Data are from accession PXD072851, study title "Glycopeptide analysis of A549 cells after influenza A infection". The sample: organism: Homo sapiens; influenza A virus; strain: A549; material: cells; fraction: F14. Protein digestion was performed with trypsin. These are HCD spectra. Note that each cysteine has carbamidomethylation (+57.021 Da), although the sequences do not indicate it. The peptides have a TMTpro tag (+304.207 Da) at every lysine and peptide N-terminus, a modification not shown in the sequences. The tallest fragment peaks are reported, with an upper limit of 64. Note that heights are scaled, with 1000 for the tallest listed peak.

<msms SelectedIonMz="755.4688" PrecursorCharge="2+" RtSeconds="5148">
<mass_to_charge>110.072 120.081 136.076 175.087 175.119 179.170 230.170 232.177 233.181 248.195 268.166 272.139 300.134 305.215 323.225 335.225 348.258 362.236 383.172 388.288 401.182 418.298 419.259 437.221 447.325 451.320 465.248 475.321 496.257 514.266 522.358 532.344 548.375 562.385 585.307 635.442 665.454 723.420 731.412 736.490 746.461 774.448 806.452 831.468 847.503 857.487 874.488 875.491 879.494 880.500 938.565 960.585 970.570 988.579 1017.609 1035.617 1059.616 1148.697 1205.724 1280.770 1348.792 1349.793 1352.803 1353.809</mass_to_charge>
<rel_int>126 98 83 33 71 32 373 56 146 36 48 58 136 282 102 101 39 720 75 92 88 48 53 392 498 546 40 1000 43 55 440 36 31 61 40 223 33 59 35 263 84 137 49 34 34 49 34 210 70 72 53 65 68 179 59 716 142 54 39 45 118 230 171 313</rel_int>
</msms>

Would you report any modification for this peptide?
Yes, it is modified: oxidation on W4.

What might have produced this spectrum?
{"GLPW[Oxidation]TLAK": "90%"}

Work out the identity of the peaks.
y1 +K = 451.320 | y2 +A = 522.358 | y3 +L = 635.442 | y4 +T = 736.490 | y5 +W[Oxidation] = 938.565 | y6 +P = 1035.617 | y7 +L = 1148.697 | b1 +G = 362.236 | b2 +L = 475.321 | b4 +PW[Oxidation] = 774.448 | b5 +T = 875.491 | b6 +L = 988.579 | b7 +A = 1059.616 | y6-H2O = 1017.609 | b5-H2O = 857.487 | b6-H2O = 970.570 | a2 = 447.325 | a5 = 847.503 | a6 = 960.585 | precursor-H2O²⁺ = 746.461 | internal PW[Oxidation]-CO = 272.139 | internal PW[Oxidation] = 300.134 | internal PW[Oxidation]T-H2O = 383.172 | internal PW[Oxidation]T = 401.182 | internal LPW[Oxidation]T = 514.266 | internal PW[Oxidation]TLA = 585.307 | tag ion = 305.215

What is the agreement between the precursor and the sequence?
Calculation gives m/z 755.4679, hence an error of +1.2 ppm.

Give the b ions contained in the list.
b1, b2, b4, b5, b6 and b7.